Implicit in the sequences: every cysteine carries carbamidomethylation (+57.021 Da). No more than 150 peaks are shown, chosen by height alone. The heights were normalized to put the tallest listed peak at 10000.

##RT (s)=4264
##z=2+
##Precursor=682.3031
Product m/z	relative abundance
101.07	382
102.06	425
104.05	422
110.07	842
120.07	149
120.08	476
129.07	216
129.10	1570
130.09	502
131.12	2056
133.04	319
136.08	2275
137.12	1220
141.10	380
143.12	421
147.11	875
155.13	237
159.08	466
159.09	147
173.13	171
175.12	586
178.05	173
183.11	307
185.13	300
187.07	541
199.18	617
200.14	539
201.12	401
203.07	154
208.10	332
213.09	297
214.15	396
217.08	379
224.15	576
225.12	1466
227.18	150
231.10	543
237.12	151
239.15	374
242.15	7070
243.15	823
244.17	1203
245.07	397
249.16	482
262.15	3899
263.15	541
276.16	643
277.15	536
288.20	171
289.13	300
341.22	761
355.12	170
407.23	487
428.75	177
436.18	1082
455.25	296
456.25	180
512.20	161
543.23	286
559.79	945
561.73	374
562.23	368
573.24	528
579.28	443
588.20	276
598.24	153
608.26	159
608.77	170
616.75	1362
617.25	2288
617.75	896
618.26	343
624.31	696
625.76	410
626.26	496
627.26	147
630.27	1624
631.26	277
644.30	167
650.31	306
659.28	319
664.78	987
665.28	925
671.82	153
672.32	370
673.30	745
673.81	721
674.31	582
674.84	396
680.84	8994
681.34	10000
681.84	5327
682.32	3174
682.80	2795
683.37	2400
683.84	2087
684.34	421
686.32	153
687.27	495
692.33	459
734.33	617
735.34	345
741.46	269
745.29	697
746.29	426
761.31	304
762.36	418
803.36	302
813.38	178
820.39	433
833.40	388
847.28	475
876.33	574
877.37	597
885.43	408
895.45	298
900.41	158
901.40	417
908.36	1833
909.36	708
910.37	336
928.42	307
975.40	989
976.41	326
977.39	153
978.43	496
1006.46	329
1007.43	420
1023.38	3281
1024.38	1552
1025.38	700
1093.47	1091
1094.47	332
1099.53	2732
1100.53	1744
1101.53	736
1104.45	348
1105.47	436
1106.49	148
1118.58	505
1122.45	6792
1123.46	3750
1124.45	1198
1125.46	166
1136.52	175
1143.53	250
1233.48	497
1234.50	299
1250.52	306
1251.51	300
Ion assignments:
ion	m/z
y2 +KE	276.16
y3 +C	436.18
y4 +H	573.24
y5 +G	630.27
y6 +D	745.29
y7 +Y	908.36
y8 +D	1023.38
y8++	512.20
y9 +V	1122.45
y9++	561.73
y10 +Q	1250.52
y10++	625.76
b2 +IQ	242.15
b3 +V	341.22
b8	928.42
b10++ +CK	608.77
y9-H2O	1104.45
y10-NH3	1233.48
y10-H2O++	616.75
y10-NH3++	617.25
b2-NH3	225.12
a2	214.15
internal CK	289.13
internal GHC	355.12
imm(Q)	101.07
imm(E)	102.06
imm(H)	110.07
imm(C(cam))	133.04
imm(Y)	136.08
b2 isotope	243.15
y9++ isotope	562.23
y10-NH3++ isotope	617.75
y10++ isotope	626.26
y5 isotope	631.26
y6 isotope	746.29
y7 isotope	909.36
y8 isotope	1024.38
y8 2nd isotope	1025.38
y9 isotope	1123.46
y9 2nd isotope	1124.45
y9 3rd isotope	1125.46
y10 isotope	1251.51
Top candidate: IQVDYDGHCKE
Confidence: 99%
Calculated monoisotopic mass: 1362.5874 Da; Precursor error: +3.1 ppm; Cleavages seen: 10 of 10; Measured neutral mass: 1362.592 Da; Stretches of unproven order: none

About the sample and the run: The sample was sourced from Homo sapiens. The sample: material: FFPE prostate tissue; extract: whole cell protein extract; method: super-SILAC spike-in, SAX fractionation, Q Exactive. Fragment ions were generated by HCD.